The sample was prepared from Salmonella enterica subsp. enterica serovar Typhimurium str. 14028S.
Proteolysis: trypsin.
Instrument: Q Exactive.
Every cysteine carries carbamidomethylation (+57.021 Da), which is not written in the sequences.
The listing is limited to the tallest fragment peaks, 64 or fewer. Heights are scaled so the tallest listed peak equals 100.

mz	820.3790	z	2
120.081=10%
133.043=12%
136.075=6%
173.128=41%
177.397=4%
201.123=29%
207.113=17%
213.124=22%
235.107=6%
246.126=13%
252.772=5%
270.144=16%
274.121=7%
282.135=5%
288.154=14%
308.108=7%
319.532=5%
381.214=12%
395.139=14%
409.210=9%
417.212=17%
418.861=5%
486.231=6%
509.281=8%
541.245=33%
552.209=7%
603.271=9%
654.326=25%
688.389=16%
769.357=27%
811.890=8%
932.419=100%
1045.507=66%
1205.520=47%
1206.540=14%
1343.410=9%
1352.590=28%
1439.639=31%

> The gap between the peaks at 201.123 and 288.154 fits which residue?
The distance between the peaks is 87.031, which fits the residue mass of serine (S), 87.032.

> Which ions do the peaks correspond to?
y3 +YAK = 381.214, y4 +C = 541.245, y5 +I = 654.326, y6 +D = 769.357, y7 +Y = 932.419, y8 +I = 1045.507, y9^2 +C = 603.271, y10 +F = 1352.590, y11 +S = 1439.639, b2 +SL = 201.123, b3 +S = 288.154, b3-H2O = 270.144, b4-H2O = 417.212, a2 = 173.128, int(SF-CO) = 207.113, int(SF) = 235.107, int(CI-CO) = 246.126, int(CI) = 274.121, int(FC) = 308.108, int(SFC) = 395.139, int(CIYD) = 552.209, imm. F = 120.081, imm. C(cam) = 133.043, imm. Y = 136.075

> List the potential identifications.
SLSFCIYDICYAK
Estimated probability: 99%

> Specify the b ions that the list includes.
b2 and b3.

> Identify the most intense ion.
The peak at m/z 932.419 is the ion y7, which here means the last 7 residues (YDICYAK), charge 1+.

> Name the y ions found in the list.
y3, y4, y5, y6, y7, y8, y9, y10 and y11.